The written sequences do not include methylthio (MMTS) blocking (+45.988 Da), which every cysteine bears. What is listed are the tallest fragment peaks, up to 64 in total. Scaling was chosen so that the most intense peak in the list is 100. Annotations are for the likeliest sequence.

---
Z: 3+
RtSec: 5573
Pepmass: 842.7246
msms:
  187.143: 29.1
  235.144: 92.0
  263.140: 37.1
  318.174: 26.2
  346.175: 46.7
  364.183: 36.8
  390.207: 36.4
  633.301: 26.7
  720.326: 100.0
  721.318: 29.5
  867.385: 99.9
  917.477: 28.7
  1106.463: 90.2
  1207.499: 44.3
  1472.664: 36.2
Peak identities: 390.207 is y4 | 633.301 is y6 | 720.326 is y7 | 867.385 is y8 | 1472.664 is y13 | 917.477 is b8
Potential peptides:
1. FGENIKEVHSFDQQFSNESGAR | 90%
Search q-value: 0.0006; Protein: Midasin (MDN1, Q12019); Taxon: Saccharomyces cerevisiae; Residues the ladder does not order: F1-V8, S10-Q14, N17-E18, S19-R22

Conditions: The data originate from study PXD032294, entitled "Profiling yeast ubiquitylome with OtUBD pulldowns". Taxonomy: Saccharomyces cerevisiae. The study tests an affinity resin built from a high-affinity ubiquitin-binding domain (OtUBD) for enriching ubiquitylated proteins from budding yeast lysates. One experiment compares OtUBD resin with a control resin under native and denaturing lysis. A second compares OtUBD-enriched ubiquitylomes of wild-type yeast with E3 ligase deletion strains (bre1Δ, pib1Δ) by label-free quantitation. Recorded for this sample: material: whole cell lysate, affinity pulldown eluate; medium: YPD; time: mid-exponential phase. Protease used: trypsin. Instrument | Q Exactive.